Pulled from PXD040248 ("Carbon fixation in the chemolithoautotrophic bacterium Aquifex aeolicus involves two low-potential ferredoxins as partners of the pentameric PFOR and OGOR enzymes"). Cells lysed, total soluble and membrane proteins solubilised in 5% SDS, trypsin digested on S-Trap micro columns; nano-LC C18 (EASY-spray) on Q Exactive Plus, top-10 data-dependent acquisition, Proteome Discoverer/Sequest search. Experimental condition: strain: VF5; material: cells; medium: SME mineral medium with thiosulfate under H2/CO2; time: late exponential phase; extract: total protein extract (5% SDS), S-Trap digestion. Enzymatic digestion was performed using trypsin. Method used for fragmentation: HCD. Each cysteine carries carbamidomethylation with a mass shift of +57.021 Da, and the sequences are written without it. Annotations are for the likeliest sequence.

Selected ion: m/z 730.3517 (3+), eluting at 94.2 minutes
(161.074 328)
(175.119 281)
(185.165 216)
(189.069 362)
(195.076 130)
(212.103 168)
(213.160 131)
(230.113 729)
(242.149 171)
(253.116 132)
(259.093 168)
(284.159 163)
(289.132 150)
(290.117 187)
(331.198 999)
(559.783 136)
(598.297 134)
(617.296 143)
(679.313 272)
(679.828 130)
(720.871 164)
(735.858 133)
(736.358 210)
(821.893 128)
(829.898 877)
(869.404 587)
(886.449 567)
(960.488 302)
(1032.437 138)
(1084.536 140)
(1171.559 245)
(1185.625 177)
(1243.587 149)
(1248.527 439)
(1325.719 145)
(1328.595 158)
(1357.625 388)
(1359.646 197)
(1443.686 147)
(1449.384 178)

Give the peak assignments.
| m/z | ion |
|---|---|
| 331.198 | y3 |
| 829.898 | y15 2+ |
| 230.113 | int TQ |
| 869.404 | y7 |
| 886.449 | y16 2+ |
| 1357.625 | y12 |
| 189.069 | b2 |
| 161.074 | a2 |
| 679.313 | y12 2+ |
| 1171.559 | y10 |
| 736.358 | y13 2+ 13C |
| 290.117 | b3 |
| 242.149 | int QI |
| 212.103 | int TQ-H2O |
| 1084.536 | y9 |
| 735.858 | y13 2+ |

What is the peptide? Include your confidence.
GMTQISTIDASSKPYYDPSK [confident]

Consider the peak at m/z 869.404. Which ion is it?
For m/z 869.404, the assignment is y7: the last 7 residues (PYYDPSK), charge 1+.

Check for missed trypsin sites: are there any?
No site was missed.

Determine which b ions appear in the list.
b2 and b3.